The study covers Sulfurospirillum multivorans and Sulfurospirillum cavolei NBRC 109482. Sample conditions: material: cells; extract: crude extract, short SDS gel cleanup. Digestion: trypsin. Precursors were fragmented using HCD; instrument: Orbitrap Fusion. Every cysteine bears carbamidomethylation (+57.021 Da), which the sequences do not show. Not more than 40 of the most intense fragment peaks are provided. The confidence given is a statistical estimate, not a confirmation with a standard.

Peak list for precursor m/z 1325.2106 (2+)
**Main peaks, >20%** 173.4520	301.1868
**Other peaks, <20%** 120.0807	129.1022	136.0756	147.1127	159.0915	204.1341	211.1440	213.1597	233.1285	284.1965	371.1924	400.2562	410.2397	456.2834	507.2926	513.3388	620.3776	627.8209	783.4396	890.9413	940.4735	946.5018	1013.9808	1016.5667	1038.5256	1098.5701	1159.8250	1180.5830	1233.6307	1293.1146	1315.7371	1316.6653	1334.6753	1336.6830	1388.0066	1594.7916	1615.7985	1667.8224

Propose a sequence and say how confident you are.
(pyro)-QGKPILYYTWTPYWVSGILVPGK, 99%

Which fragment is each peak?
301.19 is y3, 1334.68 is b11, 147.11 is y1, 620.38 is b6, 783.44 is b7, 129.10 is y1-18, 507.29 is b5, 211.14 is int PI, 1594.79 is b13, 159.09 is immonium W, 400.26 is y4, 940.47 is b15^2+, 513.34 is y5, 890.94 is b14^2+, 204.13 is y2, 1316.67 is b11-18, 1315.74 is y12, 136.08 is immonium Y, 946.50 is b8, 284.20 is int GIL, 213.16 is int LV, 1233.63 is b10

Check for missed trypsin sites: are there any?
No site was missed.